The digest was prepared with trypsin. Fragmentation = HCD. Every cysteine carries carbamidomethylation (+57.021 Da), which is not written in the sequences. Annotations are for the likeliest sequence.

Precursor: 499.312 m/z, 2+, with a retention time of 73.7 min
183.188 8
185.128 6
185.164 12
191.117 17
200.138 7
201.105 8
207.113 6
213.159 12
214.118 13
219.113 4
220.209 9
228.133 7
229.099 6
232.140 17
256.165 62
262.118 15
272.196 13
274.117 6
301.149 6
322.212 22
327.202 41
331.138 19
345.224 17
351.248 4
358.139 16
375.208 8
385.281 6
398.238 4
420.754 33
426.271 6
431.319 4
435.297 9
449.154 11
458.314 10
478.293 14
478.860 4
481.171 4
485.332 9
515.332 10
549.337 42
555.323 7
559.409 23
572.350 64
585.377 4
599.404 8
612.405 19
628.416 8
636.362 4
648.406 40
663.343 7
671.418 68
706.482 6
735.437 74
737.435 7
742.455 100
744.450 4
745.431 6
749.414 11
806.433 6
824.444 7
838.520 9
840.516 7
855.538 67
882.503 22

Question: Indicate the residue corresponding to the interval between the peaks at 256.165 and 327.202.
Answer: That is a gap of 71.037, so it matches alanine (A) (residue mass 71.037).

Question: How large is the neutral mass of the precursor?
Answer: 996.609 Da, i.e. (m/z − 1.00728) × 2.

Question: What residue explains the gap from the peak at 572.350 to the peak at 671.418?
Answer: The peaks are 99.068 apart, matching valine (V) with residue mass 99.068.

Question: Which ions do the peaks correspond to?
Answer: {"742.455": "y7", "671.418": "y6", "855.538": "y8", "572.350": "y5", "256.165": "b2", "327.202": "b3", "232.140": "y2", "345.224": "y3", "214.118": "internal-VN", "838.520": "y8-NH3", "228.133": "internal-NI", "200.138": "internal-NI-CO", "555.323": "y5-NH3", "426.271": "b4", "185.128": "internal-LA", "398.238": "internal-LAVN"}

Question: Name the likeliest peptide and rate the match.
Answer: [Carbamyl]-VLAVNILGR
Confidence: high, 99%

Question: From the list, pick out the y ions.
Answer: y2, y3, y5, y6, y7 and y8.

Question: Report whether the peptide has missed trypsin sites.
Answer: No site was missed.

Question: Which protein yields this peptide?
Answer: AP-1 complex subunit gamma-like 2 (AP1G2, O75843), residues 308 to 316.

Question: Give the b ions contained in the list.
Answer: b2, b3 and b4.